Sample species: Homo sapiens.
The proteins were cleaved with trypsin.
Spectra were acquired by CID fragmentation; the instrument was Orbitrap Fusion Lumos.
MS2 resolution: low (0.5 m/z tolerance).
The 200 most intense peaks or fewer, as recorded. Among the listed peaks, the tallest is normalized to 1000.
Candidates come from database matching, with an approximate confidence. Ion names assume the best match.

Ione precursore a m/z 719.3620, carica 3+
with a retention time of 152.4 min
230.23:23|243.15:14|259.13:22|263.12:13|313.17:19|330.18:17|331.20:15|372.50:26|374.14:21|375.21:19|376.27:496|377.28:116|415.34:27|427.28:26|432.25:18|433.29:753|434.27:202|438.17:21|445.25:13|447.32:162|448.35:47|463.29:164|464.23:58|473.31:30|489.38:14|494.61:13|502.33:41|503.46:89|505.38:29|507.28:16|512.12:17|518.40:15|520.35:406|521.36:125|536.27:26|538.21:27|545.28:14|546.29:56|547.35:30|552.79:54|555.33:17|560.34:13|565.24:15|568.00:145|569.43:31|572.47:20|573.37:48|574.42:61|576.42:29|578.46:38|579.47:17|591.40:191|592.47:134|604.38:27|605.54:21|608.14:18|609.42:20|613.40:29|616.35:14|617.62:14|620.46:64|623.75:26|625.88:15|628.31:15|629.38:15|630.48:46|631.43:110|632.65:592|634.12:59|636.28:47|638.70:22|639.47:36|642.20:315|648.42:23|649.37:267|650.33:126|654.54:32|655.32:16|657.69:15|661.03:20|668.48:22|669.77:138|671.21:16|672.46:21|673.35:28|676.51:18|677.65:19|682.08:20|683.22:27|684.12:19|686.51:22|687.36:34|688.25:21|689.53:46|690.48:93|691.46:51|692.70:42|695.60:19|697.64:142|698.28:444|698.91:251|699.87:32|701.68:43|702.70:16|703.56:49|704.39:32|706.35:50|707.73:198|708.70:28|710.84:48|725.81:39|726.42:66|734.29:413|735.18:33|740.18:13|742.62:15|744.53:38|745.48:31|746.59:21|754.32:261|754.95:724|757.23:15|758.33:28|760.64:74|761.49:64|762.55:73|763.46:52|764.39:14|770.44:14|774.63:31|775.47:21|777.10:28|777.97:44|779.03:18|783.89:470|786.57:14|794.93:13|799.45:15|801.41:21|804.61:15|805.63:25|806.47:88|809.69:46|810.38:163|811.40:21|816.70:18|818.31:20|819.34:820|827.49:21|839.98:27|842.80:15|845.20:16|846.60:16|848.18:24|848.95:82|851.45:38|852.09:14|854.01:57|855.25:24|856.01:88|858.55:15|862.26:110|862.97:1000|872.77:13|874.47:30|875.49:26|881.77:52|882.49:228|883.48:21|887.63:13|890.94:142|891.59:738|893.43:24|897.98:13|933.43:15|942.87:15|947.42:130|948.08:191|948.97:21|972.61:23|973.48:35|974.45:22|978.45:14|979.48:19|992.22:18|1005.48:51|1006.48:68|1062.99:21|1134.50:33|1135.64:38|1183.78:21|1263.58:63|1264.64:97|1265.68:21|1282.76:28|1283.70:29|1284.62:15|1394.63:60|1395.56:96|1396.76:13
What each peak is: 376.27 y1, 377.28 y1 13C, 433.29 y2, 434.27 y2 13C, 447.32 y6++, 520.35 y3, 521.36 y3 13C, 568.00 b8++, 631.43 y4-H2O, 632.65 b9++ or y9++, 648.42 b4, 649.37 y4, 650.33 y4 13C, 698.28 b10++, 754.32 b11++, 754.95 y11++, 762.55 y5, 819.34 b12++, 862.26 b13++, 862.97 y13++, 890.94 b14++, 893.43 y6, 1263.58 b9, 1264.64 y9, 1265.68 y9 13C, 1394.63 b10
Top hit: [TMT6plex]-TTTDDELEEMLESGK[TMT6plex]
Conf.: 99%
Precursor mass error: +1.6 ppm; Intensity explained: 46%; Bond coverage: 10 of 14; Source protein: Syntaxin-2 (STX2, P32856); Location: 158-172; Taxon: Homo sapiens